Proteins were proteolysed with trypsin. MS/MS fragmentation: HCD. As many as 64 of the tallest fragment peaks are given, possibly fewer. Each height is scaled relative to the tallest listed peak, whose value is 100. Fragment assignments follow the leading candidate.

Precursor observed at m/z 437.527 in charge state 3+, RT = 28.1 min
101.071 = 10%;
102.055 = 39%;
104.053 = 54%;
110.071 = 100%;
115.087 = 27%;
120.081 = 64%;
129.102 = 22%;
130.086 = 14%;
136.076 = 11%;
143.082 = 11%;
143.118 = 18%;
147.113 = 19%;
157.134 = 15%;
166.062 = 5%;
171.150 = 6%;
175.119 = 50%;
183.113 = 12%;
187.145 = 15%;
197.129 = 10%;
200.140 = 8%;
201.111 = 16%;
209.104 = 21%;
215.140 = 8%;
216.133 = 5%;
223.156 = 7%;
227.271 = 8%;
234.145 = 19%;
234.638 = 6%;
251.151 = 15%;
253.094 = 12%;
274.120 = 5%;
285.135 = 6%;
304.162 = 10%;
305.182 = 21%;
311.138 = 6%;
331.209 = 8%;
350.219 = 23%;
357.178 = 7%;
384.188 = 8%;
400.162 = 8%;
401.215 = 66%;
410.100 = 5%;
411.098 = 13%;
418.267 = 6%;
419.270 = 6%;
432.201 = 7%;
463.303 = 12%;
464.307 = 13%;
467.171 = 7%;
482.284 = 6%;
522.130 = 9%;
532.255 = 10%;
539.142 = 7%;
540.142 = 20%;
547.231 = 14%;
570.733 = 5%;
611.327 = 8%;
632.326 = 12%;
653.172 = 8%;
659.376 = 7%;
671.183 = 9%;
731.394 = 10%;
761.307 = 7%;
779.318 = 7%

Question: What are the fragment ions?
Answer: 175.119 = y1+ | 304.162 = y2+ | 401.215 = y3+ | 201.111 = y3++ | 532.255 = y4+ | 432.201 = b3+ | 547.231 = b4+ | 274.120 = b4++ | 779.318 = b6+ | 384.188 = y3-NH3+ | 761.307 = b6-H2O+ | 253.094 = internal HD | 285.135 = internal FH | 400.162 = internal FHD | 102.055 = imm(E) | 104.053 = imm(M) | 110.071 = imm(H) | 120.081 = imm(F)

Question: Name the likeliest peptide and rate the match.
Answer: FFHDMTMPER (0.99)

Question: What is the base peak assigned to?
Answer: At m/z 110.071: imm(H), corresponding to the immonium ion of histidine.